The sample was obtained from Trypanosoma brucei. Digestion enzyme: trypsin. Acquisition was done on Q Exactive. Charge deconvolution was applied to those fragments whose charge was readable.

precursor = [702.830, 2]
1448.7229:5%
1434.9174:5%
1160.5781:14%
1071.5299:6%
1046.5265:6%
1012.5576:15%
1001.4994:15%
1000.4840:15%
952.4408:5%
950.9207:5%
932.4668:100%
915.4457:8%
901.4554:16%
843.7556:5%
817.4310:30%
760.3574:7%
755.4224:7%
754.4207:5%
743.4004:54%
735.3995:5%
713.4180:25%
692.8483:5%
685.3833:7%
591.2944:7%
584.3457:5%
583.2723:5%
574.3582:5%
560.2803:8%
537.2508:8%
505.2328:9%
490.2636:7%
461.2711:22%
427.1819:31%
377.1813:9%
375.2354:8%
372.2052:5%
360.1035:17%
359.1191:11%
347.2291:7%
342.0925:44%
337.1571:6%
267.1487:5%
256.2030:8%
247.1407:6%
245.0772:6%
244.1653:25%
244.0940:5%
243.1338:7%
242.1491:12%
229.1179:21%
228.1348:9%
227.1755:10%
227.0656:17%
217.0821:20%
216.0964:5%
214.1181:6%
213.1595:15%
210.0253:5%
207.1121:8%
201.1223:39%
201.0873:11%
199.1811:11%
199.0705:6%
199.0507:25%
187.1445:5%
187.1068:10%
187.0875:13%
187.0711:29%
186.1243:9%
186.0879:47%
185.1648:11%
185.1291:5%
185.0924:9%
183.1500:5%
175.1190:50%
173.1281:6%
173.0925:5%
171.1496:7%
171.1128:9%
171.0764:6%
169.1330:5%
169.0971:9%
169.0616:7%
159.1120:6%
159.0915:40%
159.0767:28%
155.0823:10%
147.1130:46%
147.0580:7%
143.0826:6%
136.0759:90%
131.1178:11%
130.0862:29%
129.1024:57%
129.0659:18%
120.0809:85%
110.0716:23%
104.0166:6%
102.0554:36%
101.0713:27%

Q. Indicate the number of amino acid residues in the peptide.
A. It contains 12 residues.

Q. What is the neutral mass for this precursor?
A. Using (m/z − 1.00728) × 2, the mass is 1403.645 Da.

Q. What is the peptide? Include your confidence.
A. EDDIDNEINSIK, probability 99%

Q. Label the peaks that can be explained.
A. 147.1130 [y1]; 347.2291 [y3]; 461.2711 [y4]; 574.3582 [y5]; 932.4668 [y8]; 1160.5781 [y10]; 245.0772 [b2]; 360.1035 [b3]; 129.1024 [y1-H2O]; 130.0862 [y1-NH3]; 685.3833 [y6-H2O]; 915.4457 [y8-NH3]; 227.0656 [b2-H2O]; 342.0925 [b3-H2O]; 102.0554 [a1]; 217.0821 [a2]; 359.1191 [int. DNE]